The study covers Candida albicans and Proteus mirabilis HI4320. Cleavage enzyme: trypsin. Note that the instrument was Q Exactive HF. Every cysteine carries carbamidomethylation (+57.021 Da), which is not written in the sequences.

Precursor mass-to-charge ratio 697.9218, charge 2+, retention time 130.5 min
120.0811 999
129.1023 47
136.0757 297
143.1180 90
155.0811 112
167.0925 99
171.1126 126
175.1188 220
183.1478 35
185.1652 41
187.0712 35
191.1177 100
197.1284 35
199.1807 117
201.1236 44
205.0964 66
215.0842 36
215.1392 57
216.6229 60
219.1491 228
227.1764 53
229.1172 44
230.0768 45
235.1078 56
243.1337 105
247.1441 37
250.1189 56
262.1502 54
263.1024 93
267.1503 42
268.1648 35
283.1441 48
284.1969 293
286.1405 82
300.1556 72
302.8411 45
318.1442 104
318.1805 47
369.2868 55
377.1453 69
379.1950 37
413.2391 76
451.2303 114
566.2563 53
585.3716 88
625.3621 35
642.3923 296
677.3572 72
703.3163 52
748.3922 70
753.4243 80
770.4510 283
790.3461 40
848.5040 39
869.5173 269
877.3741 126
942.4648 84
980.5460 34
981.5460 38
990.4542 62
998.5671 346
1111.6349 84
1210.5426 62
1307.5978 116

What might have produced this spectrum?
LGLIEVQGPILSR - 0.99

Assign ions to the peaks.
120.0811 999 ?
129.1023 47 ?
136.0757 297 ?
143.1180 90 a2
155.0811 112 ?
167.0925 99 ?
171.1126 126 b2
175.1188 220 y1
183.1478 35 ?
185.1652 41 ?
187.0712 35 ?
191.1177 100 ?
197.1284 35 ?
199.1807 117 ?
201.1236 44 ?
205.0964 66 ?
215.0842 36 ?
215.1392 57 ?
216.6229 60 ?
219.1491 228 ?
227.1764 53 ?
229.1172 44 ?
230.0768 45 ?
235.1078 56 ?
243.1337 105 ?
247.1441 37 ?
250.1189 56 ?
262.1502 54 y2
263.1024 93 ?
267.1503 42 ?
268.1648 35 GPI internal
283.1441 48 ?
284.1969 293 b3
286.1405 82 ?
300.1556 72 ?
302.8411 45 ?
318.1442 104 ?
318.1805 47 ?
369.2868 55 ?
377.1453 69 ?
379.1950 37 ?
413.2391 76 GLIE internal
451.2303 114 ?
566.2563 53 ?
585.3716 88 y5
625.3621 35 y6-NH3
642.3923 296 y6
677.3572 72 ?
703.3163 52 ?
748.3922 70 ?
753.4243 80 y7-NH3
770.4510 283 y7
790.3461 40 ?
848.5040 39 ?
869.5173 269 y8
877.3741 126 ?
942.4648 84 ?
980.5460 34 y9-H2O
981.5460 38 y9-H2O isotope
990.4542 62 ?
998.5671 346 y9
1111.6349 84 ?
1210.5426 62 ?
1307.5978 116 ?

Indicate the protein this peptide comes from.
Aspartate--ammonia ligase (asnA, B4F0D5, Proteus mirabilis), residues 27 to 39.

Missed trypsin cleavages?
No.